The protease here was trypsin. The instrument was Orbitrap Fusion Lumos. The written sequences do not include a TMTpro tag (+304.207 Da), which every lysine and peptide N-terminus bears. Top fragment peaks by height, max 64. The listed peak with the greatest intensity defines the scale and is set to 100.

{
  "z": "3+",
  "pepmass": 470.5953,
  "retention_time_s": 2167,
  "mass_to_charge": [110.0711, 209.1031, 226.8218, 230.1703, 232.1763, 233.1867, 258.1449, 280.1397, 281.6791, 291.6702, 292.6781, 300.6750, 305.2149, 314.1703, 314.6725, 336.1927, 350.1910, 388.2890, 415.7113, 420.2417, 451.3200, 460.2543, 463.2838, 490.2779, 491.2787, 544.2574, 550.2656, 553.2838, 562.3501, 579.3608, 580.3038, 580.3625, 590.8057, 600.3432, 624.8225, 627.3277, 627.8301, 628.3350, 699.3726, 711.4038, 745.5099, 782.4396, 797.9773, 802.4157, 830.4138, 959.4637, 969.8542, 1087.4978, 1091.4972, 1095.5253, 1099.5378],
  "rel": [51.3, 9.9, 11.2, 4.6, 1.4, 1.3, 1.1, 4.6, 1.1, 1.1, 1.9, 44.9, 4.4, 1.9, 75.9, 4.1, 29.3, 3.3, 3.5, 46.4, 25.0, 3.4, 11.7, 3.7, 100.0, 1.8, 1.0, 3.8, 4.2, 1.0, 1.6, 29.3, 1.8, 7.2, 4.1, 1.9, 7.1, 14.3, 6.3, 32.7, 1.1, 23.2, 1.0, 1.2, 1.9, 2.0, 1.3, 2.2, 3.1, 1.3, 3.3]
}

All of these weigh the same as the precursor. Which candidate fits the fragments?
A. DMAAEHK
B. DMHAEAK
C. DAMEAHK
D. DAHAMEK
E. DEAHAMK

The answer is D.

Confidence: 0.99
Ions assigned: 110.0711 immonium H, 209.1031 internal AH, 280.1397 internal AHA, 281.6791 y2-H2O^2+, 305.2149 tag ion, 314.6725 b3^2+, 350.1910 b4^2+, 415.7113 b5^2+, 420.2417 b1, 451.3200 y1, 460.2543 y5^2+, 463.2838 a2, 491.2787 b2, 562.3501 y2-H2O, 580.3625 y2, 600.3432 a3, 628.3350 b3, 699.3726 b4, 711.4038 y3, 782.4396 y4, 802.4157 a5, 830.4138 b5, 959.4637 b6